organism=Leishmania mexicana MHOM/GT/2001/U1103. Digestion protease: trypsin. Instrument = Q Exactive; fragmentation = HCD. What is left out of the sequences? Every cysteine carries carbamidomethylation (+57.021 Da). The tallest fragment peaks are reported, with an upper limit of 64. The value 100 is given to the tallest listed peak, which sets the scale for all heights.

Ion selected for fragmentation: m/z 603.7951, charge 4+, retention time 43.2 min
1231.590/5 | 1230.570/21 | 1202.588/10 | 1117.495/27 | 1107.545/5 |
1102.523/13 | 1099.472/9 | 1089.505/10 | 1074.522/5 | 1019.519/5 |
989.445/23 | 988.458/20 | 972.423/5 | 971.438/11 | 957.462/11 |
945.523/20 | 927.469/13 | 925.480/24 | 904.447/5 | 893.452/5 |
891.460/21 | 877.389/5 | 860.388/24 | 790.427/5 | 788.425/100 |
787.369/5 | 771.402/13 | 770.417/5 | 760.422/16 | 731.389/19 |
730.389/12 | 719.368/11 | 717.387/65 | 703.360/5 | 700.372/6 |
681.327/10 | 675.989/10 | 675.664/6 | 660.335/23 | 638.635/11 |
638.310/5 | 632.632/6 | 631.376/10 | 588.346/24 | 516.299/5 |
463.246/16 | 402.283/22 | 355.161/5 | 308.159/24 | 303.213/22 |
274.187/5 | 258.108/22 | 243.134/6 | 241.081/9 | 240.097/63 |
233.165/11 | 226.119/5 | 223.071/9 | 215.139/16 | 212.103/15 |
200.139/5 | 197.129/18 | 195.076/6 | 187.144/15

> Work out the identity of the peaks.
- internal IE-CO, 215.139
- b2-H2O+, 240.097
- b2-NH3+, 241.081
- internal IE, 243.134
- b2+, 258.108
- y3+, 402.283
- y8++, 463.246
- y5+, 588.346
- y16+++, 638.310
- y17+++, 681.327
- y6+, 717.387
- y7-H2O+, 770.417
- y7-NH3+, 771.402
- y7+, 788.425
- y8+, 925.480
- a10+, 1202.588
- b10+, 1230.570

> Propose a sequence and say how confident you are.
EQIEQMIRDSEQHAEADRVK
Conf.: 99%
Could also be: none close

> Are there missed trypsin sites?
After R8 and R18; 2 in total.

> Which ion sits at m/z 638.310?
The ion y16+++ gives the peak at m/z 638.310; it corresponds to the last 16 residues (QMIRDSEQHAEADRVK), charge 3+.

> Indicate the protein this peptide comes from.
Heat shock 70-related protein 1, mitochondrial (LMXM_29_2490, E9B121), residues 530 to 549; the same sequence is also encoded elsewhere (other genes: 1).